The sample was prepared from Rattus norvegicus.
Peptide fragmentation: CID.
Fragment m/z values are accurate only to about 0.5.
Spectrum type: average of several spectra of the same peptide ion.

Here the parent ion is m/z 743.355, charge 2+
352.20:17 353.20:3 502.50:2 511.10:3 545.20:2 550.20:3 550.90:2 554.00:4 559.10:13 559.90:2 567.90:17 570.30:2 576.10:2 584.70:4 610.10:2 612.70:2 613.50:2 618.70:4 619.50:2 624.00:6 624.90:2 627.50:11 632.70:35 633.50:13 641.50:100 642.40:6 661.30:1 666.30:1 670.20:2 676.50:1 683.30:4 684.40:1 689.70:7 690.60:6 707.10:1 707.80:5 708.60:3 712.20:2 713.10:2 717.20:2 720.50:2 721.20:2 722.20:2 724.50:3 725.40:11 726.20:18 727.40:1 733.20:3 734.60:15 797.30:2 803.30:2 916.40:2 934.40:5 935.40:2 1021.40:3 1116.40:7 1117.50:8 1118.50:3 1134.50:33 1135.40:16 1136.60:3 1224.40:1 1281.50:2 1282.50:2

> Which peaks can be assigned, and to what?
- 352.20: y2
- 803.30: y6
- 612.70: y11^2
- 683.30: b7
- 797.30: b8
- 934.40: b9
- 1021.40: b10
- 1134.50: b11
- 567.90: b11^2
- 641.50: b12^2
- 1117.50: b11-NH3
- 734.60: precursor-H2O^2
- 353.20: y2 M+1
- 684.40: b7 M+1
- 935.40: b9 M+1
- 1118.50: b11-NH3 M+1
- 1135.40: b11 M+1

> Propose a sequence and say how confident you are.
FNGGGHINHSIFW [firm, 99%]